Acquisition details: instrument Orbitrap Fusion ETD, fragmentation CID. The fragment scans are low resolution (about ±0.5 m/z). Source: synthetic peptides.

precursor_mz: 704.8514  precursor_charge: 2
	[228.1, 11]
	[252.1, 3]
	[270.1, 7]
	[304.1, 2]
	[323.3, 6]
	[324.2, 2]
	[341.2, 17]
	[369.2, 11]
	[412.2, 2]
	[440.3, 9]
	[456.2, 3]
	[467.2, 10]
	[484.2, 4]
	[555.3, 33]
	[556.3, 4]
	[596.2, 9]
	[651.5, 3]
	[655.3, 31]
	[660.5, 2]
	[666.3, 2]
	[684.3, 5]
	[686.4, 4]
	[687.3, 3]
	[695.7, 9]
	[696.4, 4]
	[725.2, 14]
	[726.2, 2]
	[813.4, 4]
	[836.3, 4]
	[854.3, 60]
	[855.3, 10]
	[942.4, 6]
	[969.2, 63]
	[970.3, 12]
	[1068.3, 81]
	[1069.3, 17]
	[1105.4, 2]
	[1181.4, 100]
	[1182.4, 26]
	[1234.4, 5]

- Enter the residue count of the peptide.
  It contains 11 residues.

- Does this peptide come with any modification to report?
  Nope.

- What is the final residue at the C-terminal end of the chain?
  R, arginine.

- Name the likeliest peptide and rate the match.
  VKIVDEEEYER
Assignment confidence: 0.99

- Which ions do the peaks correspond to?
  y2+ (304.1); y3+ (467.2); y4+ (596.2); y5+ (725.2); y6+ (854.3); y7+ (969.2); y8+ (1068.3); y9+ (1181.4); y10++ (655.3); b2+ (228.1); b3+ (341.2); b4+ (440.3); b5+ (555.3); b6+ (684.3); b7+ (813.4); b8+ (942.4); b9+ (1105.4); b10+ (1234.4); y6-H2O+ (836.3); b3-H2O+ (323.3); b6-H2O+ (666.3); a4+ (412.2); precursor-H2O++ (695.7); b5+ 13C (556.3); y5+ 13C (726.2); y6+ 13C (855.3); y7+ 13C (970.3); y8+ 13C (1069.3); y9+ 13C (1182.4)

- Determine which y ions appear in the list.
  y2, y3, y4, y5, y6, y7, y8, y9 and y10.

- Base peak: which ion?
  That peak, m/z 1181.4, is y9+: the last 9 residues (IVDEEEYER), charge 1+.

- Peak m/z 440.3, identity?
  Assignment for m/z 440.3: b4+, i.e. the first 4 residues (VKIV), charge 1+.

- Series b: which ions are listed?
  b2, b3, b4, b5, b6, b7, b8, b9 and b10.